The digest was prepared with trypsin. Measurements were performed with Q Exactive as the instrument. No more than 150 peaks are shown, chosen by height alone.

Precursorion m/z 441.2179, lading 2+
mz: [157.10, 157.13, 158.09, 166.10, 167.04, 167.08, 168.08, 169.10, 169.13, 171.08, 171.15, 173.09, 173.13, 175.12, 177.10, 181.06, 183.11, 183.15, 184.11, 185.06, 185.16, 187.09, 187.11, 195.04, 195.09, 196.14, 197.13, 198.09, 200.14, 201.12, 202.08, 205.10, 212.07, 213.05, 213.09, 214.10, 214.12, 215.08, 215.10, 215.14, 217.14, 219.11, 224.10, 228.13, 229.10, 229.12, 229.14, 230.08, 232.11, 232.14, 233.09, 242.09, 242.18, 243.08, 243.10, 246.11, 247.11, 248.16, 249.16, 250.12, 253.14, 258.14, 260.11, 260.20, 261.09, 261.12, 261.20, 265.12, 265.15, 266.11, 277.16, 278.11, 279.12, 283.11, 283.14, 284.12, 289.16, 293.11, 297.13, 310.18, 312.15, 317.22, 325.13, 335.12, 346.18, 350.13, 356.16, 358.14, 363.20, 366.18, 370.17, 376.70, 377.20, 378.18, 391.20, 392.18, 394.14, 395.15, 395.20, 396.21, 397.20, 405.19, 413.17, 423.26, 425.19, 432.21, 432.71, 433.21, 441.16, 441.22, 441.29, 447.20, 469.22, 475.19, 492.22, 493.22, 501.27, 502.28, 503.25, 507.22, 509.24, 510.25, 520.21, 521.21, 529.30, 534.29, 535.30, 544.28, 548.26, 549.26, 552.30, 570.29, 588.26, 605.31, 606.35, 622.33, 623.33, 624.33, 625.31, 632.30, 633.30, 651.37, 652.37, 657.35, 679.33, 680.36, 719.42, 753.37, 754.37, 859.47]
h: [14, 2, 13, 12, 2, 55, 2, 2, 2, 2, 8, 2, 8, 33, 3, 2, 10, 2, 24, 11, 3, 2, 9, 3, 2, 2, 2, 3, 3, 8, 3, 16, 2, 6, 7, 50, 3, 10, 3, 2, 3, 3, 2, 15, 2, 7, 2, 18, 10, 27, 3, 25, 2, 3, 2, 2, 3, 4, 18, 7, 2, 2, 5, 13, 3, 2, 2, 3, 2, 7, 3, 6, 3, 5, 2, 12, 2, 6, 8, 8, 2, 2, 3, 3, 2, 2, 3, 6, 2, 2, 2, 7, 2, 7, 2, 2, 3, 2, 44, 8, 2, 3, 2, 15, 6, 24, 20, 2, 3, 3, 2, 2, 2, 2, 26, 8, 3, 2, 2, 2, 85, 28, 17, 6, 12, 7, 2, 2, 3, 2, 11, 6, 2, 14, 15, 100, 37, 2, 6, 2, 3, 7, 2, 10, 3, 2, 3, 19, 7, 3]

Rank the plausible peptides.
  QMLNYGR: 99%

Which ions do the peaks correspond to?
175.12 (y1), 232.14 (y2), 395.20 (y3), 509.24 (y4), 622.33 (y5), 753.37 (y6), 260.11 (b2), 158.09 (y1-17), 378.18 (y3-17), 492.22 (y4-17), 605.31 (y5-17), 242.09 (b2-18), 243.08 (b2-17), 356.16 (b3-17), 469.22 (b4-18), 232.11 (a2), 432.21 (p-18^2), 200.14 (LN-28 internal), 228.13 (LN internal), 250.12 (NY-28 internal), 278.11 (NY internal), 391.20 (LNY internal), 229.14 (LN internal isotope), 243.10 (b2-18 isotope), 396.21 (y3 isotope), 432.71 (p-18^2 isotope), 433.21 (p-18^2 2nd isotope), 493.22 (y4-17 isotope), 510.25 (y4 isotope), 623.33 (y5 isotope), 754.37 (y6 isotope)

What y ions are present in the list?
y1, y2, y3, y4, y5 and y6.

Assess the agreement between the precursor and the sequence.
Calculation gives m/z 441.2185, hence an error of -1.4 ppm.

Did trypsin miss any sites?
No site was missed.